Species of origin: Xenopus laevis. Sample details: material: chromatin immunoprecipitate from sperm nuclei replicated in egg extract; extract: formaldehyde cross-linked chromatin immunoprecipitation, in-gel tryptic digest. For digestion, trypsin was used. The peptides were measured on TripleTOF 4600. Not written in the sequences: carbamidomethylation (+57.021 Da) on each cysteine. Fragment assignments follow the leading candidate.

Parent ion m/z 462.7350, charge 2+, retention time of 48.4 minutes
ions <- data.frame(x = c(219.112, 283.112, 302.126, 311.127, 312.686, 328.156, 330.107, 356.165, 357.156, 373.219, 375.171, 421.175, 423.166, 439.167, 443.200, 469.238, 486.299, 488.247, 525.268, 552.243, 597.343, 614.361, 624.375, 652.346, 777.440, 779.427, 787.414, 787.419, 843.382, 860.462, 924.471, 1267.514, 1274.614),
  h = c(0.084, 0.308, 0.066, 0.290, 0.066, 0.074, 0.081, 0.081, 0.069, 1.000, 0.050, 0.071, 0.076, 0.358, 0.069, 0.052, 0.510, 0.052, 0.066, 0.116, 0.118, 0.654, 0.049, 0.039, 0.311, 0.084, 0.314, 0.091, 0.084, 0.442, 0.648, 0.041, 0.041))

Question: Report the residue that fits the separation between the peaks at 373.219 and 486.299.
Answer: They sit 113.080 apart, and that matches leucine or isoleucine (L/I) (residue mass 113.084).

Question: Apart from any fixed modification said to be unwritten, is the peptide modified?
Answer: Yes, namely oxidation on M1.

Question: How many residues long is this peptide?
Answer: The peptide is 7 residues long.

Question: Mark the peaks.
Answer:
373.219  y3+
486.299  y4+
614.361  y5+
777.440  y6+
439.167  b3+
552.243  b4+
597.343  y5-NH3+
488.247  b4-CH4SO+
283.112  a2+

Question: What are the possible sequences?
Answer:
#1 M[Oxidation]YQIPTR (near certain)

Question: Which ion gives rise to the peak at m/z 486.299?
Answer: m/z 486.299 = y4+; the last 4 residues (IPTR), charge 1+.

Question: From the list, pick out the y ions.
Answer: y3, y4, y5 and y6.